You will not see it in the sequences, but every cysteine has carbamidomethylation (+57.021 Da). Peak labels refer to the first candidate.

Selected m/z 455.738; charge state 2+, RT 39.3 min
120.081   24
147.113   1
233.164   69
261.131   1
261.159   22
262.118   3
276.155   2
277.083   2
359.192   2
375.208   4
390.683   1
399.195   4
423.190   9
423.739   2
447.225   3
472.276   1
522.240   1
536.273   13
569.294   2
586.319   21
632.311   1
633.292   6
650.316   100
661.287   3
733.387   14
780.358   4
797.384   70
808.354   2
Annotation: y_1 +K 147.11 | y_2 +E 276.16 | y_3 +M[Oxidation] 423.19 | y_4 +L 536.27 | y_5 +N 650.32 | y_6 +F 797.38 | y_6++ 399.20 | b_2 +IF 261.16 | y_3-CH4SO 359.19 | y_4-CH4SO 472.28 | y_5-CH4SO 586.32 | y_5-H2O 632.31 | y_5-NH3 633.29 | y_6-CH4SO 733.39 | y_6-NH3 780.36 | y_6-NH3++ 390.68 | a_2 233.16 | parent-CH4SO++ 423.74 | parent-NH3++ 447.23 | int(FN) 262.12 | int(M[Oxidation]E) 277.08 | int(FNLM[Oxidation]) 522.24 | imm(F) 120.08
Hits:
  IFNLM[Oxidation]EK [secure]
PTMs: oxidation on M5
Formula: C41H67N9O12S
Monoisotopic mass: 909.4630 Da
Explained intensity: 97%
Backbone bonds with an ion: 6 of 6
Source protein: Regulator of G-protein signaling 4 (RGS4, P49798)
Precursor neutral mass: 909.461 Da
Order not fixed by the main ion series: none

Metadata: organism=Homo sapiens. Proteolysis was carried out with trypsin. Frag. method: HCD.